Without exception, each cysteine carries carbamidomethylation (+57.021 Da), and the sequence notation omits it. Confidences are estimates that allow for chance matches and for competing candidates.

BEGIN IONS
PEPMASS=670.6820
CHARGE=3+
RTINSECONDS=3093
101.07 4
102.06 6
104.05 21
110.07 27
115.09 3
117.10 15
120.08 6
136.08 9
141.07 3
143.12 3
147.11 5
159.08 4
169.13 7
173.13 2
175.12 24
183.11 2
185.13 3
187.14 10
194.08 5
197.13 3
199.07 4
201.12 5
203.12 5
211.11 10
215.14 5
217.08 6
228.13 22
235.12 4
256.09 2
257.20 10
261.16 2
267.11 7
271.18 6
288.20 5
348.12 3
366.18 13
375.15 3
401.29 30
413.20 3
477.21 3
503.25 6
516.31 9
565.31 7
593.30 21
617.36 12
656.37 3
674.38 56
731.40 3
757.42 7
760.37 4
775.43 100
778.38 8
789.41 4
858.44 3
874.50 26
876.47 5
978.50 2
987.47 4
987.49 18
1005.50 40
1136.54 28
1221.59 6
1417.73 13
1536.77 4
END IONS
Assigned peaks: 101.07 is imm. Q, 102.06 is imm. E, 104.05 is imm. M, 110.07 is imm. H, 141.07 is TG-H2O internal, 159.08 is TG internal, 169.13 is PV-CO internal, 173.13 is VT-CO internal, 175.12 is y1, 183.11 is VT-H2O internal, 197.13 is PV internal, 199.07 is SE-H2O internal, 201.12 is VT internal, 211.11 is b2-NH3, 217.08 is SE internal, 228.13 is b2, 235.12 is HP internal, 267.11 is EH internal, 271.18 is y2-NH3, 288.20 is y2, 348.12 is SEM internal, 366.18 is VEH internal, 375.15 is TGTD internal, 401.29 is y3, 413.20 is PVSE internal, 503.25 is b9^2, 516.31 is y4, 565.31 is a5, 593.30 is b5, 617.36 is y5, 656.37 is y6-H2O, 674.38 is y6, 757.42 is y7-H2O, 775.43 is y7, 858.44 is b8-H2O, 874.50 is y8, 987.49 is b9-H2O, 1005.50 is b9, 1136.54 is b10, 1417.73 is y13, 1536.77 is y14-H2O
Candidate sequences:
  VQVEHPVSEMVTGTDIIR [0.99]
Mods: none
Error: -0.5 ppm
Explained intensity: 83%
Cleavages seen: 11 of 17
Measured neutral mass: 2009.024 Da

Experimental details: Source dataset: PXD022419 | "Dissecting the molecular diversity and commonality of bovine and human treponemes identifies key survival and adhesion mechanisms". Recorded for this sample: material: cell pellet. enzyme=trypsin. Instrument | Q Exactive.